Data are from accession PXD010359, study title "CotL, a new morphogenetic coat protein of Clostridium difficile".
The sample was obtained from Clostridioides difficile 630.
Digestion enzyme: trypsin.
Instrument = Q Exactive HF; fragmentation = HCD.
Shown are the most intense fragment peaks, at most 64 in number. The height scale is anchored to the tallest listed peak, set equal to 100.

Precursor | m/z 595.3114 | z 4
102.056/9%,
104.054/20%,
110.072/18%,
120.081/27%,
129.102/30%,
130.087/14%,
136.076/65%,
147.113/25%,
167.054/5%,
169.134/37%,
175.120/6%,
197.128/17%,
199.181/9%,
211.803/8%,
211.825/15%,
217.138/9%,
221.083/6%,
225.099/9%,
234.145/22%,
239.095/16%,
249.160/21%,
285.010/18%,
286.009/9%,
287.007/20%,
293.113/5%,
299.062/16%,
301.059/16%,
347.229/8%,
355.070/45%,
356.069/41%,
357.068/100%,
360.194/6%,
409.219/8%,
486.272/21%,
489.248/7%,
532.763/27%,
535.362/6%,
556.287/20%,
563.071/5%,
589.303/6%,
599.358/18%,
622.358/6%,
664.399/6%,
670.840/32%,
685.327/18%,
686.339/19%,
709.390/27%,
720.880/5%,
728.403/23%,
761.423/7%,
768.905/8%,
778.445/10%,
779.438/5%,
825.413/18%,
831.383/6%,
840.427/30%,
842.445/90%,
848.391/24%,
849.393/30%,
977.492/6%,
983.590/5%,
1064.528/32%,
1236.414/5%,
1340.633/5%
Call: KPM[+15.9949]IIENPVYISHMSFGALSK
How sure: high
Competing matches: -
Chemical formula: C108H172N26O30S2 | Calculated monoisotopic mass: 2377.2174 Da | Matched intensity: 56% | Bond coverage: 14 of 20 | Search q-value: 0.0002 | Organism: Clostridioides difficile | Neutral mass: 2377.216 Da | Residues the ladder does not order: K1-I4, P8-V9, F16-A18
Annotated peaks:
* 102.056 = Imm-E
* 104.054 = Imm-M
* 110.072 = Imm-H
* 120.081 = Imm-F
* 129.102 = y1-H2O
* 130.087 = y1-NH3
* 136.076 = Imm-Y
* 147.113 = y1
* 169.134 = internal PV-CO
* 197.128 = internal PV
* 225.099 = internal SH
* 234.145 = y2
* 347.229 = y3
* 360.194 = internal PVY
* 486.272 = b4
* 489.248 = y9²⁺
* 532.763 = y10²⁺
* 535.362 = b5-CH4SO
* 589.303 = y11²⁺
* 599.358 = b5
* 622.358 = y6
* 664.399 = b6-CH4SO
* 670.840 = y12²⁺
* 709.390 = y7
* 728.403 = b6
* 768.905 = y14²⁺
* 778.445 = b7-CH4SO
* 825.413 = b7-NH3
* 840.427 = y8
* 842.445 = b7
* 977.492 = y9
* 1064.528 = y10